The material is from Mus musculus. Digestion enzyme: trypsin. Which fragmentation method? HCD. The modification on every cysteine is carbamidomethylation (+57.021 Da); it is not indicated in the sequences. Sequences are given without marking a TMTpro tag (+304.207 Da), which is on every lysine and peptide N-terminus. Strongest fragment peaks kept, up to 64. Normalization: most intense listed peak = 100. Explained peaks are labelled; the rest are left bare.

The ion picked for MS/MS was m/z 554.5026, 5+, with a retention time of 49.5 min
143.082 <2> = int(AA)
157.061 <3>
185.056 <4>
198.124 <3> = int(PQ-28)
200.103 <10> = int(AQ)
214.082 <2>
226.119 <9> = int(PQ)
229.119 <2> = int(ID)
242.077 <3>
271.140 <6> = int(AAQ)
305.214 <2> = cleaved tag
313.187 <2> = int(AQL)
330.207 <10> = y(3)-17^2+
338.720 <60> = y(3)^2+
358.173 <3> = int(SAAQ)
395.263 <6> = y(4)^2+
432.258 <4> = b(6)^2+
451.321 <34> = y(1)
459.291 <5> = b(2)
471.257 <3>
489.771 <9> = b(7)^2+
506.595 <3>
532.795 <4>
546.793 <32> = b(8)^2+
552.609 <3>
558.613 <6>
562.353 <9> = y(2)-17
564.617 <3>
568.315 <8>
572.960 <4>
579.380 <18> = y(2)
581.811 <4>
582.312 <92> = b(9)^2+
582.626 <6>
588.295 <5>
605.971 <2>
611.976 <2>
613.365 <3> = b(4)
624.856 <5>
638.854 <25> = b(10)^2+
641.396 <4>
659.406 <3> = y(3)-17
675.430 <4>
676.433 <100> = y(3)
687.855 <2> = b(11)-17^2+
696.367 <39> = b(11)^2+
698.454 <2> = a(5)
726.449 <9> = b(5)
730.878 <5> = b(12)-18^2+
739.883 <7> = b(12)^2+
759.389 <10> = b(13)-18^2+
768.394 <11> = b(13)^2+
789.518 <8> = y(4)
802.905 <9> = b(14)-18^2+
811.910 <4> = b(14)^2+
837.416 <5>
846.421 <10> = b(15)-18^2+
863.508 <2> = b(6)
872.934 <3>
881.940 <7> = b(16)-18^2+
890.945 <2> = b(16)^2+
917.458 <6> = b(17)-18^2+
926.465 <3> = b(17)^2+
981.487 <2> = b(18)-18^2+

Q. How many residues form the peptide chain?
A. It contains 22 residues.

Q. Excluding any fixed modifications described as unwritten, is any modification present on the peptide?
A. Negative.

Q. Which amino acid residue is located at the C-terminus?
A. That is lysine (K).

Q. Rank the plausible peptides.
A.
#1 PGPGLHDNAIDSGSSAAQLPQK	0.99

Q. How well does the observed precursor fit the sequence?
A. We calculate m/z 554.5023, so the error is +0.6 ppm.

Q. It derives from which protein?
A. Syndecan-3 (Sdc3, Q64519), residues 356 to 377.

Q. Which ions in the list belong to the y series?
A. y1, y2, y3 and y4.